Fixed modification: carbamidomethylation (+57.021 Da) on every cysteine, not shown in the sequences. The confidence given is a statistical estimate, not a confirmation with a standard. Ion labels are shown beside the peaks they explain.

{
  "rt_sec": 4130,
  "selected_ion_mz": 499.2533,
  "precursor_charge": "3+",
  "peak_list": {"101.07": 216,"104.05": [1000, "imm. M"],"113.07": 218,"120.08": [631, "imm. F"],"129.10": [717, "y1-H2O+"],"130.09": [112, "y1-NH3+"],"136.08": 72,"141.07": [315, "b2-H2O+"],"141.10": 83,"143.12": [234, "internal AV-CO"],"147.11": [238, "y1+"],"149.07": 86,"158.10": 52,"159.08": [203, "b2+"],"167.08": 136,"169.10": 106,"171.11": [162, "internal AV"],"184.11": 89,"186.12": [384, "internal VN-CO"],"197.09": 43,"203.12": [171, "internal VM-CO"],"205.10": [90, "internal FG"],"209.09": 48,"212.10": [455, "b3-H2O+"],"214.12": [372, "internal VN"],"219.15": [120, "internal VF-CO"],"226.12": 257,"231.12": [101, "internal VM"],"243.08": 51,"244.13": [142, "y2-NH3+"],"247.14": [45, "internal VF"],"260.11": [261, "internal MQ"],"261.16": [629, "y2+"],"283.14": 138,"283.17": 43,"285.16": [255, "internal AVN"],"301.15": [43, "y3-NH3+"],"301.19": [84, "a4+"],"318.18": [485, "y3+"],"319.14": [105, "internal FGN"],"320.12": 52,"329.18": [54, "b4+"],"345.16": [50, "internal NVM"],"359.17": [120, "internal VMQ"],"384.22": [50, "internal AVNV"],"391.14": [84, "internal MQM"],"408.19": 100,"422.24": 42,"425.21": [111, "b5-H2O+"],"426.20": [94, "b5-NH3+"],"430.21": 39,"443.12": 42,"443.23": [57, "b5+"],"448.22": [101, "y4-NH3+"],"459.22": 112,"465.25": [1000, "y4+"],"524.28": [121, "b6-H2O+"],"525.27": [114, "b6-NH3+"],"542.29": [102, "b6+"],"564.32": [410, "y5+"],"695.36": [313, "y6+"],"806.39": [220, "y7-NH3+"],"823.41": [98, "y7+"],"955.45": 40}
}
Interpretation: GTAVNVMQMVFGNK
How sure: very strong, 99%
Calculated mass: 1494.7323 Da
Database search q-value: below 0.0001
Observed mass: 1494.738 Da
Stretches of unproven order: G1-T2, A3-V4

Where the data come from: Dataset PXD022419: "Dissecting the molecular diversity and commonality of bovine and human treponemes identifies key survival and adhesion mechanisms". Recorded for this sample: material: cell pellet. The proteins had been digested by trypsin. The measurements were made on Q Exactive.